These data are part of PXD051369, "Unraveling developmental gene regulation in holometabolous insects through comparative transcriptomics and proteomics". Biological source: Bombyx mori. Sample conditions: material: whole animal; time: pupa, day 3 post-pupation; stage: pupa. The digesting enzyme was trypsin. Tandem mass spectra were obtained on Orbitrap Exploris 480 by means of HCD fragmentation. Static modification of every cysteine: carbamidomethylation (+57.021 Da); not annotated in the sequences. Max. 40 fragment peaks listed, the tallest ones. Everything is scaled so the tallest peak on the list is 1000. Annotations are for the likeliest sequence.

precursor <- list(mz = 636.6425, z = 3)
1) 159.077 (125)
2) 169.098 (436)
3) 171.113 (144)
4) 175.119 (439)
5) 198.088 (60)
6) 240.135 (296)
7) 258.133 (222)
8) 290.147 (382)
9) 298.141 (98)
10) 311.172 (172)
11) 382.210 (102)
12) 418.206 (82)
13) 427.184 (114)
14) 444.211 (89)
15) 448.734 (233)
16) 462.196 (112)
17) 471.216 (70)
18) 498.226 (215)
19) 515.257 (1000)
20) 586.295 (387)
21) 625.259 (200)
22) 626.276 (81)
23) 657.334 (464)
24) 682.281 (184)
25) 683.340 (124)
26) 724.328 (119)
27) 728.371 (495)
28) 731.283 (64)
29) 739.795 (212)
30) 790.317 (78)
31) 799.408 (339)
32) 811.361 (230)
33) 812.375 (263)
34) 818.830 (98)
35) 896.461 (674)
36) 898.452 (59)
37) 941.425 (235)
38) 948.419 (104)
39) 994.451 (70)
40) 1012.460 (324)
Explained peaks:
* 175.119 = y1
* 290.147 = y2
* 418.206 = y4
* 515.257 = y5
* 258.133 = y5++
* 586.295 = y6
* 657.334 = y7
* 728.371 = y8
* 799.408 = y9
* 896.461 = y10
* 448.734 = y10++
* 444.211 = b4
* 683.340 = b7
* 812.375 = b8
* 941.425 = b9
* 471.216 = b9++
* 1012.460 = b10
* 311.172 = b3-H2O
* 427.184 = b4-NH3
* 498.226 = b5-NH3
* 298.141 = b6-NH3++
* 994.451 = b10-H2O
* 169.098 = internal AP
* 240.135 = internal APA
* 382.210 = internal PAAAA
Rank 1: AKEDAPAEEAPAAAAPAGDR - high
Modifications: none
Elemental formula: C79H126N24O31
Share of listed intensity explained: 80%
Taxon: Bombyx mori
Order not shown by the fragments: A1-D4, A5-A7, A17-G18
Likely interfering peptide: LGTGTDGENDHSVYGDDR (3+, m/z 636.61): b2 171.113, y4 462.196, y5 625.259, y6 724.328, y7 811.361, y8 948.419